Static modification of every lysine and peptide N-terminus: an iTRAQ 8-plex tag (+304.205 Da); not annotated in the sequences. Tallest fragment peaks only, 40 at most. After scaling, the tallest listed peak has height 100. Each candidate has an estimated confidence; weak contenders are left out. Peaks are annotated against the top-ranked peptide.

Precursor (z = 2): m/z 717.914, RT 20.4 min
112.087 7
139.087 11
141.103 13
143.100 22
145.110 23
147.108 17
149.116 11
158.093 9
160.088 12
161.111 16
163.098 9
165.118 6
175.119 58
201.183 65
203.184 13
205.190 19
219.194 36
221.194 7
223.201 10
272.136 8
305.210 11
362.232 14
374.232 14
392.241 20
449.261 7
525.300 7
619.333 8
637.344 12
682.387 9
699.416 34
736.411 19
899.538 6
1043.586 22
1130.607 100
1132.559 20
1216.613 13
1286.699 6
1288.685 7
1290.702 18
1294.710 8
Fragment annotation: 175.12 -> y1+; 699.42 -> y6+; 899.54 -> y8+; 1043.59 -> y10+; 392.24 -> b1+; 449.26 -> b2+; 637.34 -> b4+; 736.41 -> b5+; 158.09 -> y1-NH3+; 272.14 -> y2-NH3+; 682.39 -> y6-NH3+; 619.33 -> b4-H2O+; 525.30 -> int(PSILN); 112.09 -> immonium R-NH3; 305.21 -> tag ion
Top hit: SGSTVPSILNR
Estimated probability: 99%
Molecular formula: C54[13C]7H107N18[15N]O20 | Calculated mass: 1433.8145 Da | Precursor neutral mass: 1433.813 Da

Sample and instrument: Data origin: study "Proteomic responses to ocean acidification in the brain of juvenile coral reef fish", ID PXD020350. The sample was prepared from Acanthochromis polyacanthus. The study examines how elevated CO2 (short-term, long-term developmental and inter-generational exposure) affects the brain proteome of 5-week-old juvenile spiny damselfish whose parents were either behaviourally sensitive or tolerant to elevated CO2. Pools of three brains per treatment and parental phenotype were labelled with iTRAQ 8-plex, giving two experiments (two family lines) each mixing four CO2 treatments for two parental phenotypes. Experimental condition: material: whole brain; time: juvenile, 5 weeks old; extract: protein, tryptic peptides, SCX fractionated; mixed channels: control and elevated CO2 (short-term, long-term, inter-generational) for sensitive and tolerant parental phenotypes. The enzyme used for digestion was trypsin. Tandem mass spectra were obtained on Q Exactive HF.